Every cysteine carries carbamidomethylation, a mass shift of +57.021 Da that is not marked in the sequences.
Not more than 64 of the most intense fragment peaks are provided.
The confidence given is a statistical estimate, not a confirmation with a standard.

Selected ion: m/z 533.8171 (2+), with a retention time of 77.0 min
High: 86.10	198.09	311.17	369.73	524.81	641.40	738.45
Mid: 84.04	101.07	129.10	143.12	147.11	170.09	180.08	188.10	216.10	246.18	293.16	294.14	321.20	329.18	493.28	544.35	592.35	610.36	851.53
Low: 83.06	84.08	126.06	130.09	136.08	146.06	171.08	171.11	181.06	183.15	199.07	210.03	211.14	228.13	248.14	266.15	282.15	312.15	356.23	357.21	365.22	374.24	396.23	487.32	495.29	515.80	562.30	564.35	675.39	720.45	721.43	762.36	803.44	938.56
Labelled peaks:
| m/z | ion |
|---|---|
| 84.04 | imm. Q-NH3 |
| 84.08 | imm. K-NH3 |
| 86.10 | imm. L/I |
| 101.07 | a1+ |
| 129.10 | y1-H2O+ |
| 130.09 | y1-NH3+ |
| 143.12 | internal GL-CO |
| 147.11 | y1+ |
| 171.11 | internal GL |
| 183.15 | internal LP-CO |
| 188.10 | a2+ |
| 198.09 | b2-H2O+ |
| 199.07 | b2-NH3+ |
| 211.14 | internal LP |
| 216.10 | b2+ |
| 228.13 | internal QV |
| 246.18 | y2+ |
| 311.17 | b3-H2O+ |
| 312.15 | b3-NH3+ |
| 321.20 | y6++ |
| 329.18 | b3+ |
| 356.23 | y3-H2O+ |
| 357.21 | y3-NH3+ |
| 365.22 | internal LPPG |
| 369.73 | y7++ |
| 374.24 | y3+ |
| 396.23 | internal PGLQ |
| 487.32 | y4+ |
| 493.28 | internal PPGLQ |
| 495.29 | internal PGLQV |
| 524.81 | parent-H2O++ |
| 544.35 | y5+ |
| 562.30 | b6-H2O+ |
| 592.35 | internal PPGLQV |
| 641.40 | y6+ |
| 675.39 | b7-H2O+ |
| 738.45 | y7+ |
| 803.44 | b8-H2O+ |
| 851.53 | y8+ |
| 938.56 | y9+ |
Peptide: QSLPPGLQVK (0.99)
Modified residues: none
Chemical formula: C48H83N13O14
Theoretical neutral mass: 1065.6182 Da
Explained intensity: 87%
Bonds covered: 9 of 9
Precursor neutral mass: 1065.620 Da
Order not fixed by the main ion series: none

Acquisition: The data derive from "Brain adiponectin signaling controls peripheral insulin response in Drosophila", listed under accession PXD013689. Species of origin: Drosophila melanogaster. Co-immunoprecipitation mass spectrometry was used to find endogenous interactors of the Drosophila adiponectin receptor (AdipoR). Myc-tagged AdipoR was pulled down with anti-Myc beads from larvae that express it ubiquitously. Wild-type larvae and larvae expressing an unrelated Myc-tagged seven-pass membrane protein (Smo-myc) served as negative controls, and co-expression with human adiponectin served as a positive control, each in triplicate. Sample details: material: whole larvae lysate; extract: anti-Myc immunoprecipitation. Proteolysis: trypsin. The peptides were measured on Q Exactive.